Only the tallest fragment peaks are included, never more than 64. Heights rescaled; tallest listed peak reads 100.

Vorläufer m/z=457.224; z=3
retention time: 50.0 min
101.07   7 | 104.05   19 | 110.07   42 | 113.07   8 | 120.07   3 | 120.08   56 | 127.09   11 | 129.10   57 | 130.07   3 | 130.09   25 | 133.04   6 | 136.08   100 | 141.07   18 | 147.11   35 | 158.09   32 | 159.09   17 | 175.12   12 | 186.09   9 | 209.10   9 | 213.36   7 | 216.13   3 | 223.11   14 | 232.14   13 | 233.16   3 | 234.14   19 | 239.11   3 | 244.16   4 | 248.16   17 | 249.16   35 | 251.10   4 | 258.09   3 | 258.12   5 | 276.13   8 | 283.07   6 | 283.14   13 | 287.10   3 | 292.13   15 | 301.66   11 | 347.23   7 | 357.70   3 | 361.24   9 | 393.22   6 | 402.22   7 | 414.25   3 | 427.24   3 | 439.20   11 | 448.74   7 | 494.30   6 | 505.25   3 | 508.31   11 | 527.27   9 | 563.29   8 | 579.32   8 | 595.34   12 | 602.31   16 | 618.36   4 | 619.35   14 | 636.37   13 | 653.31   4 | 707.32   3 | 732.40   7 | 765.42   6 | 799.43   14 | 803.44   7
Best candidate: NAMSYAHTFLSK [99%]
Modified residues: none
Chemical formula: C61H92N16O18S
Calculated monoisotopic mass: 1368.6496 Da
Share of listed intensity explained: 57%
Backbone bonds with an ion: 9 of 11
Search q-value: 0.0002
Taxon: Dreissena polymorpha
Measured neutral mass: 1368.650 Da
Assignments: 104.05: Imm-M, 110.07: Imm-H, 120.08: Imm-F, 129.10: y1-H2O, 130.09: y1-NH3, 136.08: Imm-Y, 147.11: y1, 158.09: a2, 186.09: b2, 209.10: internal AH, 216.13: y2-H2O, 223.11: internal SY-CO, 234.14: y2, 239.11: internal HT, 251.10: internal SY, 347.23: y3, 357.70: y6-H2O 2+, 393.22: y7-H2O 2+, 402.22: y7 2+, 494.30: y4, 527.27: y9 2+, 595.34: y5, 732.40: y6, 803.44: y7

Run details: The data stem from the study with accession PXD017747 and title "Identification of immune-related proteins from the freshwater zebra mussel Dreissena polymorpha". The sample was taken from Dreissena polymorpha. Proteins were digested with trypsin. The instrument was Q Exactive HF.